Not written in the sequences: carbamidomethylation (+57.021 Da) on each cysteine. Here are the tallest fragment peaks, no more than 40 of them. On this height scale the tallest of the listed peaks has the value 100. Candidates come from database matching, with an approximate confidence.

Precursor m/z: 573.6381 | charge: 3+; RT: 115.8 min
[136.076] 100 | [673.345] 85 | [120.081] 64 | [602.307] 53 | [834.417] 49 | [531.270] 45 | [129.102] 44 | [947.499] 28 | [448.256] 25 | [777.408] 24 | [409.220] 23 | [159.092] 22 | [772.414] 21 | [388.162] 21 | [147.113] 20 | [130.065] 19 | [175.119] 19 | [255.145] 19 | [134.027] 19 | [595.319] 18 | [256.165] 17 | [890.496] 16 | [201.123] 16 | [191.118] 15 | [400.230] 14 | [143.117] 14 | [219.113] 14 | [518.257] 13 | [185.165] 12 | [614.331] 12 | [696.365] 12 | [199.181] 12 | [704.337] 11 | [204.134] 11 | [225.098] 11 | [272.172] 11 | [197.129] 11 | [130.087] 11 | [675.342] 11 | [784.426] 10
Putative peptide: SHYILYGLVAAMQPR
Confidence: confident, 99%
Modifications: none
Theoretical neutral mass: 1717.8974 Da
Error: -2.9 ppm
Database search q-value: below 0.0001
Observed mass: 1717.892 Da
Order taken from the database: S1-H2, Y6-G7
Fragment annotation: 136.076 = Y immonium, 175.119 = y1, 225.098 = b2, 255.145 = y2-NH3, 272.172 = y2, 388.162 = b3, 400.230 = y3, 531.270 = y4, 602.307 = y5, 614.331 = b5, 673.345 = y6, 772.414 = y7, 834.417 = b7, 947.499 = b8

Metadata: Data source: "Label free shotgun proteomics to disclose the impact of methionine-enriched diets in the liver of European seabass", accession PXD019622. The analysed material came from Dicentrarchus labrax. Sample conditions: material: liver; time: 85 days of feeding. The sample was digested using trypsin. Instrument for these spectra: Q Exactive.